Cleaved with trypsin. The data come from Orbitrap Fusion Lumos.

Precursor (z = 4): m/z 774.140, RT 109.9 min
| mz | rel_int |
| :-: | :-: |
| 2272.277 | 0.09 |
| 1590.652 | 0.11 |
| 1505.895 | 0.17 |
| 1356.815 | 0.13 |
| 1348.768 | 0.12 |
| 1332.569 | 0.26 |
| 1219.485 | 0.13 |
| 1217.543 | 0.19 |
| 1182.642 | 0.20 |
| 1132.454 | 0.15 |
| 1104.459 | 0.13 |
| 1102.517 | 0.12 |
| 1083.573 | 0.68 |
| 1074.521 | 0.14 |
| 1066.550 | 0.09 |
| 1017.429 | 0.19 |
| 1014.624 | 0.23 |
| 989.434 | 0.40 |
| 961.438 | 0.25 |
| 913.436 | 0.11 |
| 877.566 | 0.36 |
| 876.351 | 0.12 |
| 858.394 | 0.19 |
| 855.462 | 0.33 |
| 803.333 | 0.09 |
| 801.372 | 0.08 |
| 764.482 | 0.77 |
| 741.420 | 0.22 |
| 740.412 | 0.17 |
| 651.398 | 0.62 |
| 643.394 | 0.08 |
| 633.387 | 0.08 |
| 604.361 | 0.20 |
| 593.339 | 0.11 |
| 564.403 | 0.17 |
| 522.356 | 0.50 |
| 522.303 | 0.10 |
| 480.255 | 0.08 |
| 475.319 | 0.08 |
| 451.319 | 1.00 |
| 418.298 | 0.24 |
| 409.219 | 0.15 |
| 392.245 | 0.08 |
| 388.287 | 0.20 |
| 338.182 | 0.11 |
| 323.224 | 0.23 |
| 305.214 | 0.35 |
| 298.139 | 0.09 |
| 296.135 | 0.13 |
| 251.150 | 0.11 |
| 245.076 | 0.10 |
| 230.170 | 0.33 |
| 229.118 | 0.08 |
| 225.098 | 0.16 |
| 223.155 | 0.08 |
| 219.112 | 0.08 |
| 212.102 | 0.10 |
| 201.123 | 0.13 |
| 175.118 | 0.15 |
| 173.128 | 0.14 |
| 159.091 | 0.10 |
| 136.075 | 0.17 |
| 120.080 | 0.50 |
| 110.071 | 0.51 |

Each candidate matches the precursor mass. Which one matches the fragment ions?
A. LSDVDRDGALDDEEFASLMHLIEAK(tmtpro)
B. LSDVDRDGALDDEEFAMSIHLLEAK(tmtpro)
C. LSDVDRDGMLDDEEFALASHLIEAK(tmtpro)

(C)

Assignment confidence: 99%
Peak labels:
110.071,H immonium
120.080,F immonium
173.128,a2
201.123,b2
219.112,internal-FA
223.155,internal-HL-CO
225.098,internal-SH
229.118,internal-LD
245.076,internal-DE
251.150,internal-HL
296.135,internal-ASH
298.139,b3-H2O
305.214,intact tag
338.182,internal-SHL
409.219,internal-LASH
451.319,y1
522.356,y2
633.387,y3-H2O
643.394,y9²⁺
651.398,y3
764.482,y4
801.372,b7
858.394,b8
877.566,y5
961.438,a9
989.434,b9
1014.624,y6
1074.521,a10
1102.517,b10
1217.543,b11
1332.569,b12
1356.815,y10
1590.652,b14